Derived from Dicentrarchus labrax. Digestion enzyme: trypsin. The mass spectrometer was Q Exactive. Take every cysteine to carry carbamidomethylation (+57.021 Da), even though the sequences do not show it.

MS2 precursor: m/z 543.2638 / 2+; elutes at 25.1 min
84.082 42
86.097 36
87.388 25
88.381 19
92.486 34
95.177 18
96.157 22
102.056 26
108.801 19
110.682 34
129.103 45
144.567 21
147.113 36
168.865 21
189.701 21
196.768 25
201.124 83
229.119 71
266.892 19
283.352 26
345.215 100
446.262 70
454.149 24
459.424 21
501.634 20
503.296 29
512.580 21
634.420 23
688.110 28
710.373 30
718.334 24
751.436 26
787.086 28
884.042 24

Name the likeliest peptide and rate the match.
{"VEM[Oxidation]TYTPTK": "99%"}

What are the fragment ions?
345.22 y3; 201.12 a2; 229.12 b2; 446.26 y4; 129.10 y1-18; 84.08 imm(K-17); 147.11 y1; 710.37 y6; 102.06 imm(E)

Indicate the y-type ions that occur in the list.
y1, y3, y4 and y6.

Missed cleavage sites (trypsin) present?
Count: 0.

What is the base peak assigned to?
Peak m/z 345.215 -> y3: the last 3 residues (PTK), charge 1+.